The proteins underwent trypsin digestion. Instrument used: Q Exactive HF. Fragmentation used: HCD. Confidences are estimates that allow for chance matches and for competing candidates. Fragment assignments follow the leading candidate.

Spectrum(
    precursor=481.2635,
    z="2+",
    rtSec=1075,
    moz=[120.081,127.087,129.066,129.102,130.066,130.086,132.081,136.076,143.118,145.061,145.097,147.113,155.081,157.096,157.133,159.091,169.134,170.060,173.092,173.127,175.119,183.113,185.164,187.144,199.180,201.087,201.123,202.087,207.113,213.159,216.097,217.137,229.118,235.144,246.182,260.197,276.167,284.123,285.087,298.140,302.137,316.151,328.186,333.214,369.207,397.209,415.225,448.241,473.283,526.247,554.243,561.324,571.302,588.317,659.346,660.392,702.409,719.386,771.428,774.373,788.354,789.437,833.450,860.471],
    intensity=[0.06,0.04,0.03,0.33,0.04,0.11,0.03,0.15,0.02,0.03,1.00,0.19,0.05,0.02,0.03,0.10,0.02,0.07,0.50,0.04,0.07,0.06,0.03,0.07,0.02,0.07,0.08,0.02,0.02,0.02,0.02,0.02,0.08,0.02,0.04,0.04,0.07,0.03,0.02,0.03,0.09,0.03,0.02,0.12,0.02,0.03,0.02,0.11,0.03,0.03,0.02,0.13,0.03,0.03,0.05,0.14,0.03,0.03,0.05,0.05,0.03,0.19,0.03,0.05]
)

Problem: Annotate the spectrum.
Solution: 147.113 [y1 +K]; 246.182 [y2 +V]; 333.214 [y3 +S]; 448.241 [y4 +D]; 561.324 [y5 +I]; 660.392 [y6 +V]; 789.437 [y7 +E]; 860.471 [y8 +A]; 173.092 [b2 +TA]; 302.137 [b3 +E]; 129.102 [y1-H2O]; 130.086 [y1-NH3]; 771.428 [y7-H2O]; 155.081 [b2-H2O]; 284.123 [b3-H2O]; 145.097 [a2]; 185.164 [int VI-CO]; 201.087 [int AE]; 201.123 [int EV-CO]; 213.159 [int VI]; 229.118 [int EV]; 298.140 [int IDS-H2O]; 316.151 [int IDS]; 328.186 [int VID]

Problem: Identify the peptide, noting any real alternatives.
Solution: TAEVIDSVK (confidence 0.99)

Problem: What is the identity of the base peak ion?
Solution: At m/z 145.097 the ion is a2, which denotes the first 2 residues (TA), charge 1+, minus CO.